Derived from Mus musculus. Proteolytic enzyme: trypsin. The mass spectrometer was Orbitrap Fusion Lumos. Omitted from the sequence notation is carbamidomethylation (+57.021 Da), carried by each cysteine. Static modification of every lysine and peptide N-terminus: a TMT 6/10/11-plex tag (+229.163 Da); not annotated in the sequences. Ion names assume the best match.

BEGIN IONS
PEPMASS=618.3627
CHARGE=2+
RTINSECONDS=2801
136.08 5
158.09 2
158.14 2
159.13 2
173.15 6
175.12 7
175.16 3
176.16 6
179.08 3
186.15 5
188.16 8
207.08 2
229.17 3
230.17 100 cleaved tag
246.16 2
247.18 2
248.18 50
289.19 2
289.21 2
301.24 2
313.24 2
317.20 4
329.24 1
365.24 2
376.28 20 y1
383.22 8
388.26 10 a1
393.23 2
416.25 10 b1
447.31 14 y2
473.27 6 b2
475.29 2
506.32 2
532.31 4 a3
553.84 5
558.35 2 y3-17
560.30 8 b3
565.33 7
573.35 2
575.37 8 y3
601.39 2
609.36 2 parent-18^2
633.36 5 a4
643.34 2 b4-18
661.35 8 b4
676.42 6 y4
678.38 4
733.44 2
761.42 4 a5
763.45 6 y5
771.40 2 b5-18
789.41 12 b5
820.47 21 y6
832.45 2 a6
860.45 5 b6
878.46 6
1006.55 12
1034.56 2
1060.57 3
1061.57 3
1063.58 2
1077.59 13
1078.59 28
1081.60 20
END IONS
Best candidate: WGSTQAK
Confidence in the match: very strong
Theoretical neutral mass: 1234.7076 Da; Mass error: +2.7 ppm; Cleavages seen: 6 of 6; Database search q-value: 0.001; From protein: Disco-interacting protein 2 homolog B (Dip2b, Q3UH60); Residues: 344-350; Species: Mus musculus; Neutral mass: 1234.711 Da; Order taken from the database: none